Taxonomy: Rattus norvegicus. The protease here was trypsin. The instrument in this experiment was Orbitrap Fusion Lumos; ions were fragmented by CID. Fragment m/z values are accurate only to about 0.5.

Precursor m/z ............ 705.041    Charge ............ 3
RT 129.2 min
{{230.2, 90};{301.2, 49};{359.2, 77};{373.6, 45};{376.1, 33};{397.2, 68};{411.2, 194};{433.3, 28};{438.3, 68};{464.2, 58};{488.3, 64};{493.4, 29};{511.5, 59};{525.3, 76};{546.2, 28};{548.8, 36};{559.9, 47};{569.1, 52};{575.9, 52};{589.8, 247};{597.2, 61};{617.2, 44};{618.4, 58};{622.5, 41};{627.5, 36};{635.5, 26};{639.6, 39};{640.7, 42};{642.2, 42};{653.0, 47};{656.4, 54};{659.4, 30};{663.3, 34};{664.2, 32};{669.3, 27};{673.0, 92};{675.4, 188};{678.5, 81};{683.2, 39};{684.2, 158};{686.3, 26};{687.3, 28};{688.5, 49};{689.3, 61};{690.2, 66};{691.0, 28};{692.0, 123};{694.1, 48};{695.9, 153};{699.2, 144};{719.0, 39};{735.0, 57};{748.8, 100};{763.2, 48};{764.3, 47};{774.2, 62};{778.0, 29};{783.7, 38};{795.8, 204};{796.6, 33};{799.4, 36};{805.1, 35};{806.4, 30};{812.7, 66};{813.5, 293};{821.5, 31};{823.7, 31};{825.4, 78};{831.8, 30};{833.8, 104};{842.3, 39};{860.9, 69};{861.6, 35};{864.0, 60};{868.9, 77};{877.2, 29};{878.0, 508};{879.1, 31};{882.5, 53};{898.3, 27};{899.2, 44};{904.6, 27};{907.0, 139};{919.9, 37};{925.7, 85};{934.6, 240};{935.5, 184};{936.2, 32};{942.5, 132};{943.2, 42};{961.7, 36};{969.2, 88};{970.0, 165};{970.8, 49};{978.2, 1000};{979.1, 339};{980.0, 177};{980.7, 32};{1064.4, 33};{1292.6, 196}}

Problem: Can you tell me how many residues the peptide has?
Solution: It contains 14 residues.

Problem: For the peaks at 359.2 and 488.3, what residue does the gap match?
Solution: Gap: 129.1 | Match: glutamate (E) | Residue mass: 129.0

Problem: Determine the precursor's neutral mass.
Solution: Applying (m/z − 1.00728) × 3 yields 2112.101 Da.

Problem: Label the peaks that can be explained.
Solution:
| m/z | ion |
|---|---|
| 359.2 | y3 +IAR |
| 488.3 | y4 +E |
| 617.2 | y5 +E |
| 1064.4 | y9 |
| 1292.6 | y11 +PM |
| 907.0 | y13^2 +YK(tmt) |
| 301.2 | b1 +(tmt)-A |
| 464.2 | b2 +Y |
| 821.5 | b3 +K(tmt) |
| 411.2 | b3^2 |
| 675.4 | b8^2 |
| 748.8 | b9^2 +F |
| 813.5 | b10^2 +E |
| 878.0 | b11^2 +E |
| 934.6 | b12^2 +I |
| 970.0 | b13^2 +A |
| 925.7 | b12-H2O^2 |
| 589.8 | b6^2 or y10-NH3^2 |
| 699.2 | precursor-H2O^3 |

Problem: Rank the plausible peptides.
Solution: (tmt)-AYK(tmt)PMEGNFEEIAR (almost certain)